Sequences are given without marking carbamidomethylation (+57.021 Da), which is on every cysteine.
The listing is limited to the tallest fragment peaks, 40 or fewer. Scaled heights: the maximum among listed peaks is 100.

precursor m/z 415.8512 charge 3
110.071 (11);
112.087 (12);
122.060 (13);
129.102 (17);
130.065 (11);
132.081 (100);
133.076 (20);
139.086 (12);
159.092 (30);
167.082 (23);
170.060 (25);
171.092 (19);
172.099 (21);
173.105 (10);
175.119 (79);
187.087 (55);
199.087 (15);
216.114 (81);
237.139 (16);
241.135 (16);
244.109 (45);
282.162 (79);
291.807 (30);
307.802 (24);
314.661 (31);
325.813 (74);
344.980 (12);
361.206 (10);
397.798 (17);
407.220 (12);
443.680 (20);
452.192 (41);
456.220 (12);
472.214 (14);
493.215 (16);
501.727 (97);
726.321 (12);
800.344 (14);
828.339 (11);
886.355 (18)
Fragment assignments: [(175.119, "y(1)"), (472.214, "y(3)"), (314.661, "y(4)^2+"), (452.192, "y(6)^2+"), (501.727, "y(7)^2+"), (244.109, "b(2)"), (726.321, "y(5)-NH3"), (886.355, "y(6)-NH3"), (443.680, "y(6)-NH3^2+"), (493.215, "y(7)-NH3^2+"), (216.114, "a(2)"), (110.071, "imm H"), (112.087, "imm R-NH3"), (159.092, "imm W")]
Ranked matches:
1. GWVCDRCHR - confident
Calculated monoisotopic mass: 1244.5291 Da | Precursor error: +2.1 ppm | Explained intensity: 43% | Cleavages seen: 5 of 8 | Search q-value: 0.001 | Neutral mass: 1244.532 Da | Order not fixed by the main ion series: G1-W2, C4-D5, C7-H8

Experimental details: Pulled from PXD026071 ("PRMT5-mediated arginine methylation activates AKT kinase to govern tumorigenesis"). Taxonomy: Homo sapiens. Sample conditions: strain: HEK293T; material: cells; genotype: HA-AKT1 overexpression; time: 48 h post transfection; extract: HA immunoprecipitation, AKT1 gel band. The protein sample was treated with trypsin for digestion. Data were collected with HCD fragmentation on Orbitrap Fusion Lumos.